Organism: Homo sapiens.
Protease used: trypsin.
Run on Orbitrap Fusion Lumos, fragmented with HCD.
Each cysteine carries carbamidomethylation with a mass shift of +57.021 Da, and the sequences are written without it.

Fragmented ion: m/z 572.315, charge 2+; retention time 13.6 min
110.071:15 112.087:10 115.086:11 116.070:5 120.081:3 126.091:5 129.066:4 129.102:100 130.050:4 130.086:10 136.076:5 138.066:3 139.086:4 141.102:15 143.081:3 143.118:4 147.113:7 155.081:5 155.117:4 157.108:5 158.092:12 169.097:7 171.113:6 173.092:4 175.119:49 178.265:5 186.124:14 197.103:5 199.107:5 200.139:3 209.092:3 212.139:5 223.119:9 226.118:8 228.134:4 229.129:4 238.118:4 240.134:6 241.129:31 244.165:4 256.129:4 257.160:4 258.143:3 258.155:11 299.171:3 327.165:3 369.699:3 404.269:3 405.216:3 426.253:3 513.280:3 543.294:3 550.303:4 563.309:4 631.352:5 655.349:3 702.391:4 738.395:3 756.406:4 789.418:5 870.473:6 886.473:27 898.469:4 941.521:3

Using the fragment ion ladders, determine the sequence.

Converting the precursor at m/z 572.315 (2+) to neutral mass gives 1142.615 Da.

y ladder from the C-terminus, baseline water + proton = 19.018:
y1 175.119: +156.101 = R
y? 631.352: +456.233 = residues not identified by this step
y? 702.391: +71.039 = A
y? 789.418: +87.027 = S
y? 886.473: +97.055 = P
Subtract the last y ion from the whole peptide (MH+): 257.15 = tentatively E + K, or R + T, order unknown

In the b series, reading runs from the N-terminus and begins at a proton (1.007):
b2 258.155: +257.148 = tentatively E + K, or R + T, order unknown
b? 513.280: +255.125 = residues not identified by this step
b? 655.349: +142.069 = maybe A + A
b? 756.406: +101.057 = T
b? 898.469: +142.063 = maybe A + A
From the final b ion to the whole peptide (MH+ minus water): 227.14 = tentatively A + R, or L/I + N, or Q + V, order unknown

Between the cleavages of b 898.469 and y 175.119, by the precursor mass: 71.04 = A

Sequence with mass gaps: {257.148}PSA{142.069}T{142.063}AR.

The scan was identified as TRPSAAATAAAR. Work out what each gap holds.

- TR: calculated 257.149, observed 257.148
- AA: calculated 142.074, observed 142.069
- AA: calculated 142.074, observed 142.063
Calculated mass 1142.616 Da; observed 1142.615 Da.

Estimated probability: 99%
Peak annotations:
112.087 → R-NH3 immonium
157.108 → y1-H2O
158.092 → y1-NH3
175.119 → y1
229.129 → y2-NH3
238.118 → int. PSA-H2O
241.129 → b2-NH3
256.129 → int. PSA
258.155 → b2
327.165 → int. PSAA
369.699 → b8-H2O++
405.216 → b9-H2O++
513.280 → b5
543.294 → y6-NH3
563.309 → precursor-H2O++
631.352 → y7
655.349 → b7
702.391 → y8
738.395 → b8-H2O
756.406 → b8
789.418 → y9
870.473 → a10
886.473 → y10
898.469 → b10